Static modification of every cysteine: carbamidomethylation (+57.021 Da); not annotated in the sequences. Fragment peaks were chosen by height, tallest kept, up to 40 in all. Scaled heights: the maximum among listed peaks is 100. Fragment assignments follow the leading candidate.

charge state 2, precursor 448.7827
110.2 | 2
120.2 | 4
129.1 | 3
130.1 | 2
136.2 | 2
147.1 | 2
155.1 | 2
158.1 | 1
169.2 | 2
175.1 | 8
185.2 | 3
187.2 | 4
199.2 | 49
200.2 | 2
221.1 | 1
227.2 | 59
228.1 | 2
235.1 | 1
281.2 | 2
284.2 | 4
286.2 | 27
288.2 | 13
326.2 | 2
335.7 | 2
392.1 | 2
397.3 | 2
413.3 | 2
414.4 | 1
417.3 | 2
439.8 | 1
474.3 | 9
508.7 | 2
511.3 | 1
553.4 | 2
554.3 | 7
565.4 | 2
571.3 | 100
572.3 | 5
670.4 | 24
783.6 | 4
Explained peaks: 175.1 y1, 199.2 a2, 227.2 b2, 286.2 y5++, 288.2 y2, 326.2 b3, 335.7 y6++, 474.3 y4, 554.3 y5-NH3, 571.3 y5, 572.3 y5 isotope, 670.4 y6, 783.6 y7
Match: LLVPGELR, 50%; alternatively LIVPGELR, 50%
The I/L forms fit the peaks equally well.

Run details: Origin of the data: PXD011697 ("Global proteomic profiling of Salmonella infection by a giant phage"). Sampled organism(s): Salmonella phage SPN3US. Digestion protease: trypsin. For these measurements the instrument was Orbitrap Fusion Lumos. Fragment m/z values are accurate only to about 0.5.